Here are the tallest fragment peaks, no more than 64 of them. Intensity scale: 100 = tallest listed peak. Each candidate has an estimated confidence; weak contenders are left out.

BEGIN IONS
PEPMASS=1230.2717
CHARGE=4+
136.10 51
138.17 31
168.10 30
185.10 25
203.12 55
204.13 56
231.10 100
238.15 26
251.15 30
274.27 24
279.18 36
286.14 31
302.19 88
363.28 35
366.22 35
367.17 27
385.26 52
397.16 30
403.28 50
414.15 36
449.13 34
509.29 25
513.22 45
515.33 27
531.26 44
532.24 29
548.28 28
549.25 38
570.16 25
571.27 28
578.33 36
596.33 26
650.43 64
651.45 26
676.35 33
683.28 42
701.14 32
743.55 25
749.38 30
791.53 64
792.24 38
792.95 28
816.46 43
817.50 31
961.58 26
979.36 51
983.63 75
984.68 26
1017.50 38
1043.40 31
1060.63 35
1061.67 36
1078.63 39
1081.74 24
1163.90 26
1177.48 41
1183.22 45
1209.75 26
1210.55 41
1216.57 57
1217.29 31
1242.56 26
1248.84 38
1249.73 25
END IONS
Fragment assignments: no assignments
What it could be: unidentified

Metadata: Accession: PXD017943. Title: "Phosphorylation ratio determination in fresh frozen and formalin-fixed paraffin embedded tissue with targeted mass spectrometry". The sample was prepared from Homo sapiens. Sample details: material: fresh frozen brain tissue; clinical group: normal brain. Instrument: Orbitrap Fusion Lumos. Fragment m/z values are accurate only to about 0.5.